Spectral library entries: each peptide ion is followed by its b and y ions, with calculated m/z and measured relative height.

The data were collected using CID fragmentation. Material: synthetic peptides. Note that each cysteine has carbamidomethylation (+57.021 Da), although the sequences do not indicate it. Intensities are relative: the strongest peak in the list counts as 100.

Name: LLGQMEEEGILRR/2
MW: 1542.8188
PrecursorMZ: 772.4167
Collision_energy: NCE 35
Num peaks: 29
227.175 5 b2
284.197 5 b3
331.220 3 y2
372.230 12 y6^2
412.255 11 b4
436.751 13 y7^2
444.304 19 y3
501.272 7 y8^2
543.296 6 b5
557.388 6 y4
566.793 26 y9^2
614.410 96 y5
630.822 13 y10^2
659.333 100 y11^2
672.339 23 b6
685.361 13 b12^2
715.875 30 y12^2
743.452 69 y6
801.381 12 b7
872.495 37 y7
930.424 19 b8
987.445 12 b9
1001.537 8 y8
1100.529 9 b10
1132.578 6 y9
1213.613 1 b11
1260.636 2 y10
1317.658 6 y11
1369.714 60 b12

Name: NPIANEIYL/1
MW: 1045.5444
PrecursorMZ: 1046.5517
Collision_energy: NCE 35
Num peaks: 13
295.165 1 y2
325.187 4 b3
396.224 10 b4
408.249 1 y3
510.267 5 b5
537.292 1 y4
639.310 47 b6
651.335 2 y5
722.372 7 y6
752.394 100 b7
835.456 3 y7
915.457 46 b8
932.509 10 y8

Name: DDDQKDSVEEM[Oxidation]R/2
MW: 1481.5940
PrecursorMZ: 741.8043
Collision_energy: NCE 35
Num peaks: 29
231.061 5 b2
322.154 17 y2
346.088 13 b3
359.138 2 b6^2
383.674 1 y6^2
441.187 1 y7^2
451.197 20 y3
452.188 4 b8^2
474.147 14 b4
505.235 10 y8^2
569.264 60 y9^2
580.240 39 y4
581.231 8 b10^2
602.242 8 b5
626.777 76 y10^2
679.308 16 y5
684.291 92 y11^2
717.269 39 b6
766.340 58 y6
804.301 6 b7
881.367 100 y7
903.369 13 b8
1009.462 34 y8
1032.412 13 b9
1137.521 1 y9
1161.454 15 b10
1252.547 1 y10
1308.490 2 b11
1367.574 1 y11